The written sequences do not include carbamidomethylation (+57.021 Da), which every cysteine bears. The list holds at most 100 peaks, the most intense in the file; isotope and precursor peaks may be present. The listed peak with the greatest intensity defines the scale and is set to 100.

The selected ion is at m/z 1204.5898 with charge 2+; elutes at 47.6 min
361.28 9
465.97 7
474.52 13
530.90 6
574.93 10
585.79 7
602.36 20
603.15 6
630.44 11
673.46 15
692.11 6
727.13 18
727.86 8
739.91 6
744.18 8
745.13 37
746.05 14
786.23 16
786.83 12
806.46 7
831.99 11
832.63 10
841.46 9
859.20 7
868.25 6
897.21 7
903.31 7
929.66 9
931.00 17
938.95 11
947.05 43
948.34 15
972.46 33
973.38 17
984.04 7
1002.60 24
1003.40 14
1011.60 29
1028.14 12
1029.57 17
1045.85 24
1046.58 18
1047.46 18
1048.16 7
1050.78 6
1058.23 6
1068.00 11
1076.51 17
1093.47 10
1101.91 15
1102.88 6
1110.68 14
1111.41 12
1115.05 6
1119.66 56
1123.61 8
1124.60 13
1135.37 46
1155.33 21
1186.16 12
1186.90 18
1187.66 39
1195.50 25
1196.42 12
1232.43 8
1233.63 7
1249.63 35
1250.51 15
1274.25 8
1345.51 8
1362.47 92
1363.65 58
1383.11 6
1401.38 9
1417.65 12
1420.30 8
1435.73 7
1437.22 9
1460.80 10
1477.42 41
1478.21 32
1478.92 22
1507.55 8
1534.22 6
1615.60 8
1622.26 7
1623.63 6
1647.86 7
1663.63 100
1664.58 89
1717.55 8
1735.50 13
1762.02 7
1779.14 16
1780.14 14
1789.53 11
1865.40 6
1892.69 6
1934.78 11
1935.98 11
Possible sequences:
1. VASEENDWDLNYGEIAKIWR, probability 99%
Mods: none; Calculated mass: 2407.1444 Da; Error: +8.6 ppm; Cleavages seen: 14 of 19; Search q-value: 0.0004; Protein match: 6-phosphogluconate dehydrogenase, decarboxylating (C8U37_10721, A0A2T5ILF1); Location: 345-364; Species: Trichococcus patagoniensis; Observed mass: 2407.165 Da; Order not fixed by the main ion series: V1-A2, S3-E4, N6-D7, G13-E14, W19-R20
Assigned peaks: 1663.63 is y13; 1362.47 is y11; 1664.58 is y13 iso1; 1363.65 is y11 iso1; 1119.66 is y18 2+; 1135.37 is y9; 947.05 is y15 2+; 1477.42 is y12; 745.13 is b7; 1249.63 is y10; 972.46 is y8; 1011.60 is y16 2+; 1195.50 is precursor-H2O 2+; 602.36 is y4; 727.13 is b7-H2O; 931.00 is b8; 973.38 is y8 iso1; 786.23 is y6; 1250.51 is y10 iso1; 746.05 is b7 iso1; 1735.50 is b15; 1028.14 is b9-H2O; 1934.78 is b17; 1789.53 is b16-NH3; 361.28 is y2; 1232.43 is y10-NH3; 1717.55 is b15-H2O; 1345.51 is y11-NH3; 1622.26 is b14; 1233.63 is y10-NH3 iso1; 903.31 is a8; 1892.69 is y15

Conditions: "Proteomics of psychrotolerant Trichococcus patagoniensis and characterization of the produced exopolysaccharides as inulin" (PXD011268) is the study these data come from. Sample organism: Trichococcus patagoniensis. Recorded for this sample: strain: DSM 18806T; material: cells; treatment: growth at 30 °C; extract: French press lysate, in-gel tryptic digest; fraction: gel slice b. The sample was digested using trypsin. The spectra come from LTQ Orbitrap, and fragmentation was by CID. MS2 resolution: low (0.5 m/z tolerance).